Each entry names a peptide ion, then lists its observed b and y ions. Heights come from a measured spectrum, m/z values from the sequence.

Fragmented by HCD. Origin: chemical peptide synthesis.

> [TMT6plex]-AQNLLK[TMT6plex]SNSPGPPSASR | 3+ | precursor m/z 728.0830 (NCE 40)
[
m/z 175.119 (67) (y1)
m/z 262.151 (10) (y2)
m/z 301.207 (44) (b1)
m/z 307.666 (5) (y6^2)
m/z 333.188 (8) (y3)
m/z 384.704 (4) (y8^2)
m/z 420.220 (7) (y4)
m/z 429.266 (34) (b2)
m/z 517.273 (16) (y5)
m/z 543.309 (67) (b3)
m/z 563.871 (41) (b6^2)
m/z 607.387 (18) (b7^2)
m/z 614.326 (30) (y6)
m/z 656.393 (55) (b4)
m/z 664.409 (49) (b8^2)
m/z 671.347 (23) (y7)
m/z 707.386 (16) (y12^2)
m/z 707.925 (53) (b9^2)
m/z 756.451 (7) (b10^2)
m/z 763.928 (12) (y13^2)
m/z 768.400 (100) (y8)
m/z 769.477 (22) (b5)
m/z 784.962 (58) (b11^2)
m/z 820.470 (12) (y14^2)
m/z 855.432 (36) (y9)
m/z 877.492 (11) (y15^2)
m/z 941.521 (10) (y16^2)
m/z 1004.565 (26) (b16^2)
m/z 1056.507 (53) (y11)
m/z 1327.810 (4) (b8)
m/z 1413.765 (14) (y12)
m/z 1526.849 (5) (y13)
]

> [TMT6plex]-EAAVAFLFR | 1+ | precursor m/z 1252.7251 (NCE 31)
[
m/z 175.119 (18) (y1)
m/z 322.187 (5) (y2)
m/z 359.213 (15) (b1)
m/z 430.250 (11) (b2)
m/z 435.271 (7) (y3)
m/z 501.287 (47) (b3)
m/z 582.340 (10) (y4)
m/z 600.355 (71) (b4)
m/z 653.377 (12) (y5)
m/z 671.393 (91) (b5)
m/z 752.445 (4) (y6)
m/z 818.461 (100) (b6)
m/z 823.482 (7) (y7)
m/z 894.520 (73) (y8)
m/z 931.545 (100) (b7)
m/z 1078.613 (62) (b8)
]

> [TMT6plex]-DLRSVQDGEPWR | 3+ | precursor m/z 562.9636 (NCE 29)
[
m/z 175.119 (43) (y1)
m/z 345.197 (57) (b1)
m/z 458.251 (43) (y3)
m/z 522.288 (86) (b7^2)
m/z 615.320 (100) (b9^2)
m/z 644.315 (43) (y5)
m/z 663.846 (14) (b10^2)
m/z 671.847 (86) (y11^2)
m/z 756.886 (14) (b11^2)
]

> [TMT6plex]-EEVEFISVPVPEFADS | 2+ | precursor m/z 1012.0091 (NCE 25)
[
m/z 221.077 (2) (y2)
m/z 439.182 (7) (y4)
m/z 488.255 (1) (b2)
m/z 587.324 (2) (b3)
m/z 665.278 (100) (y6)
m/z 716.366 (5) (b4)
m/z 764.346 (1) (y7)
m/z 861.399 (71) (y8)
m/z 863.435 (9) (b5)
m/z 960.467 (5) (y9)
m/z 976.519 (21) (b6)
m/z 1047.499 (3) (y10)
m/z 1063.551 (17) (b7)
m/z 1162.619 (34) (b8)
m/z 1259.672 (1) (b9)
m/z 1358.740 (27) (b10)
]

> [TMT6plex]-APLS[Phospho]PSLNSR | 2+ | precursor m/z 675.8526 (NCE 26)
[
m/z 175.119 (8) (y1)
m/z 262.151 (3) (y2)
m/z 301.207 (68) (b1)
m/z 376.194 (9) (y3)
m/z 398.260 (2) (b2)
m/z 489.278 (5) (y4)
m/z 511.344 (6) (b3)
m/z 525.753 (2) (y9^2)
m/z 576.310 (1) (y5)
m/z 673.363 (100) (y6)
m/z 678.343 (2) (b4)
m/z 975.511 (1) (b7)
m/z 1050.498 (8) (y9)
]

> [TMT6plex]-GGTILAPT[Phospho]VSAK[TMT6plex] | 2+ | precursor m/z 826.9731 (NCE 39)
[
m/z 287.192 (7) (b1)
m/z 344.213 (10) (b2)
m/z 376.276 (45) (y1)
m/z 445.261 (63) (b3)
m/z 447.313 (21) (y2)
m/z 534.345 (33) (y3)
m/z 558.345 (82) (b4)
m/z 633.413 (22) (y4)
m/z 671.429 (100) (b5)
m/z 742.466 (80) (b6)
]

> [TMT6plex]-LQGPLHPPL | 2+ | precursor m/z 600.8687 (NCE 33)
[
m/z 229.155 (29) (y2)
m/z 326.207 (100) (y3)
m/z 343.254 (3) (b1)
m/z 438.269 (14) (b6^2)
m/z 463.266 (1) (y4)
m/z 471.313 (5) (b2)
m/z 486.795 (4) (b7^2)
m/z 528.334 (5) (b3)
m/z 625.387 (1) (b4)
m/z 738.471 (17) (b5)
m/z 875.530 (26) (b6)
]

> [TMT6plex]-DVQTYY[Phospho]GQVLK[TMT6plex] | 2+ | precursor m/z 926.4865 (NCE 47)
[
m/z 345.197 (100) (b1)
m/z 376.276 (30) (y1)
m/z 444.266 (30) (b2)
m/z 489.360 (16) (y2)
m/z 572.324 (31) (b3)
m/z 588.428 (5) (y3)
m/z 673.372 (16) (b4)
m/z 773.508 (3) (y5)
m/z 836.435 (7) (b5)
m/z 1079.465 (1) (b6)
]

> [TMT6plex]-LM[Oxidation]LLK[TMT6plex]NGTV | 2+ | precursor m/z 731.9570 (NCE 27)
[
m/z 343.254 (79) (b1)
m/z 490.290 (25) (b2)
m/z 537.362 (47) (b5^2)
m/z 594.383 (44) (b6^2)
m/z 603.374 (11) (b3)
m/z 622.894 (43) (b7^2)
m/z 673.418 (100) (b8^2)
m/z 716.458 (22) (b4)
m/z 747.456 (41) (y5)
m/z 860.540 (26) (y6)
m/z 973.624 (20) (y7)
m/z 1120.660 (22) (y8)
m/z 1244.780 (13) (b7)
]

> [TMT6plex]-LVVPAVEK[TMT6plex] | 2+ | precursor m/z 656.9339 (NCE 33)
[
m/z 343.254 (41) (b1)
m/z 376.276 (19) (y1)
m/z 386.742 (3) (y5^2)
m/z 436.276 (1) (y6^2)
m/z 442.323 (69) (b2)
m/z 505.318 (12) (y2)
m/z 541.391 (84) (b3)
m/z 604.387 (8) (y3)
m/z 675.424 (5) (y4)
m/z 709.481 (4) (b5)
m/z 772.477 (100) (y5)
m/z 808.549 (4) (b6)
m/z 871.545 (21) (y6)
m/z 937.592 (4) (b7)
m/z 970.613 (15) (y7)
]

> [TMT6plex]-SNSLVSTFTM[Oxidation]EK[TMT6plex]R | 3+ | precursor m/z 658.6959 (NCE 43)
[
m/z 175.119 (59) (y1)
m/z 266.692 (63) (y2^2)
m/z 317.202 (24) (b1)
m/z 331.213 (10) (y3^2)
m/z 431.245 (27) (b2)
m/z 518.277 (100) (b3)
m/z 532.377 (15) (y2)
m/z 631.361 (100) (b4)
m/z 661.419 (4) (y3)
m/z 730.430 (38) (b5)
m/z 817.462 (17) (b6)
m/z 918.509 (8) (b7)
m/z 1065.578 (3) (b8)
m/z 1166.625 (2) (b9)
]

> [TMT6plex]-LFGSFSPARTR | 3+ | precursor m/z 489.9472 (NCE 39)
[
m/z 175.119 (35) (y1)
m/z 216.638 (1) (y3^2)
m/z 276.167 (10) (y2)
m/z 300.682 (29) (y5^2)
m/z 343.254 (34) (b1)
m/z 344.198 (20) (y6^2)
m/z 417.733 (6) (y7^2)
m/z 432.268 (2) (y3)
m/z 461.249 (5) (y8^2)
m/z 489.759 (13) (y9^2)
m/z 503.305 (5) (y4)
m/z 547.344 (41) (b3)
m/z 563.294 (50) (y10^2)
m/z 596.837 (7) (b9^2)
m/z 600.358 (26) (y5)
m/z 634.376 (100) (b4)
m/z 647.361 (10) (b10^2)
m/z 687.390 (9) (y6)
m/z 781.445 (22) (b5)
m/z 834.458 (2) (y7)
m/z 868.477 (9) (b6)
m/z 921.490 (2) (y8)
m/z 978.512 (4) (y9)
m/z 1125.580 (1) (y10)
]